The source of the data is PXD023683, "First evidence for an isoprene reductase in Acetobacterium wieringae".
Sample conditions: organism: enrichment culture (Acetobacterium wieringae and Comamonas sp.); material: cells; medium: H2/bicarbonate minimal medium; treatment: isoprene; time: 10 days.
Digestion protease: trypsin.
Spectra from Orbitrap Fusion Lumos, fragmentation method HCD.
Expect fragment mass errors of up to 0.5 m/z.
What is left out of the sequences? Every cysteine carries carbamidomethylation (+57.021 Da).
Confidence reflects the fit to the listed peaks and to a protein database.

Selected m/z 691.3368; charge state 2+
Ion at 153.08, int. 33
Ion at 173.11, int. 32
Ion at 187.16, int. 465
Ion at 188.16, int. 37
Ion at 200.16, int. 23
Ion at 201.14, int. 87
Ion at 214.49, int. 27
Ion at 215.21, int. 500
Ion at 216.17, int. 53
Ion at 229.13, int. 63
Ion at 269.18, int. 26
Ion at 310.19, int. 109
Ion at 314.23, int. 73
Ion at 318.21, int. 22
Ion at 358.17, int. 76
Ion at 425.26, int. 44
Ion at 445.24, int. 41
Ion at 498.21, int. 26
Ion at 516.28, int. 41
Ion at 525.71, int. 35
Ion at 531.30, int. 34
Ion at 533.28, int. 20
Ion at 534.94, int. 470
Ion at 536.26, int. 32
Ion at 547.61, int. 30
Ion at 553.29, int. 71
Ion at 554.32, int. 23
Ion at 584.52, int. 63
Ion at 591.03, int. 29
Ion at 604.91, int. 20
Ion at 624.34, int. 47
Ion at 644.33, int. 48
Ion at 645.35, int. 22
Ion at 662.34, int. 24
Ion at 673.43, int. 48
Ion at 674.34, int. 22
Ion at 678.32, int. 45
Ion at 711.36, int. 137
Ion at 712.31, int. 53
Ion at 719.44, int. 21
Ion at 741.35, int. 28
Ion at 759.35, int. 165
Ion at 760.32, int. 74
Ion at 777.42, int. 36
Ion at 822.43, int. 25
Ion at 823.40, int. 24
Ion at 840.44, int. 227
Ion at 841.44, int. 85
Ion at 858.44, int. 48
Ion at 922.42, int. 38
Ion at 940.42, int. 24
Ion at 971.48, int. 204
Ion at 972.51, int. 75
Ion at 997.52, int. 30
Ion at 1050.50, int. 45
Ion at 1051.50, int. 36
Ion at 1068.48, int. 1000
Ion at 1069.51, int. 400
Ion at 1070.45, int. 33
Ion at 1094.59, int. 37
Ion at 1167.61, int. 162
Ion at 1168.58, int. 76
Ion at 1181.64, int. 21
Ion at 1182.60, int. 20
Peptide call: TIVPMESAQDYK
Conf.: 99%
Chemical formula: C60H96N14O21S
Intensity explained: 73%
Bond coverage: 9 of 11
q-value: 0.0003
Residues whose order the peaks leave open: T1-I2, Y11-K12
Peak identities: y9 (1068.48); b2 (215.21); y9++ (534.94); a2 (187.16); y9 isotope (1069.51); y7 (840.44); y8 (971.48); y10 (1167.61); y6 (711.36); y2 (310.19); y7 isotope (841.44); y10 isotope (1168.58); y8 isotope (972.51); b3 (314.23); y4 (553.29); y6 isotope (712.31); y5 (624.34); y9-H2O (1050.50); y3 (425.26); y4-NH3 (536.26); y7-H2O (822.43); b9-NH3 (940.42); y4 isotope (554.32)